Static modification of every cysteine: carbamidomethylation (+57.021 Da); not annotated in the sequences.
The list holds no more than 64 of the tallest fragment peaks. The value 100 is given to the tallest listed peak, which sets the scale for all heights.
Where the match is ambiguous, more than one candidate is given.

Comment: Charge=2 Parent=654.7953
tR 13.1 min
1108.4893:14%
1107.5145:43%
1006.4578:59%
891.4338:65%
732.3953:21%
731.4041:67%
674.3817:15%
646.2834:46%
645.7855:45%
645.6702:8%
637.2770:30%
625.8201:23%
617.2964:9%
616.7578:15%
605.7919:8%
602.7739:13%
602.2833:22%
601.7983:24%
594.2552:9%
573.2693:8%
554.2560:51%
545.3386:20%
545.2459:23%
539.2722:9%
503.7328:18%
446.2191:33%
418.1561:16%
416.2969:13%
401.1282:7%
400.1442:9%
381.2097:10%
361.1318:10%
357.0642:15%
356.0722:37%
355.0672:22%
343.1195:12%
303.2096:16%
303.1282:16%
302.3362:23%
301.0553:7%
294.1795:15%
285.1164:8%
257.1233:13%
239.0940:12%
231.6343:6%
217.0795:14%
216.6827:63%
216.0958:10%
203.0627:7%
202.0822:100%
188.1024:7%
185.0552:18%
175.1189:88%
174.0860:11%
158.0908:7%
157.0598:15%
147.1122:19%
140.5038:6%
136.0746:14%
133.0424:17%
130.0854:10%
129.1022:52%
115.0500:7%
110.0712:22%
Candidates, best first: {"SNTDCGEELKR": "99%"}
Molecular formula: C50H85N17O22S | Bonds covered: 9 of 10 | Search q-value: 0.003 | Observed mass: 1307.576 Da | Peptide ends: one end was not made by the enzyme | Order taken from the database: S1-N2
Assigned peaks: 133.04 (imm(C(cam))), 158.09 (y1-NH3), 174.09 (a2), 175.12 (y1), 185.06 (b2-NH3), 188.10 (internal NT-CO), 202.08 (b2), 216.10 (internal NT), 217.08 (internal TD), 285.12 (b3-H2O), 303.13 (b3), 303.21 (y2), 400.14 (b4-H2O), 401.13 (b4-NH3), 416.30 (y3), 418.16 (b4), 446.22 (y7^2+), 503.73 (y8^2+), 545.25 (y9-H2O^2+), 545.34 (y4), 554.26 (y9^2+), 645.79 (p-H2O^2+), 646.28 (p-NH3^2+), 674.38 (y5), 731.40 (y6), 891.43 (y7), 1006.46 (y8), 1107.51 (y9)

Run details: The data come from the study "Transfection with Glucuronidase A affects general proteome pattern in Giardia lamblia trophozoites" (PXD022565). Source organism: Giardia duodenalis assemblage B. Sample details: strain: WBC6; material: trophozoites; genotype: wild type (untransfected); medium: modified TYI-S-33. The proteins underwent trypsin digestion. Spectra were acquired by HCD fragmentation; the instrument was Q Exactive HF.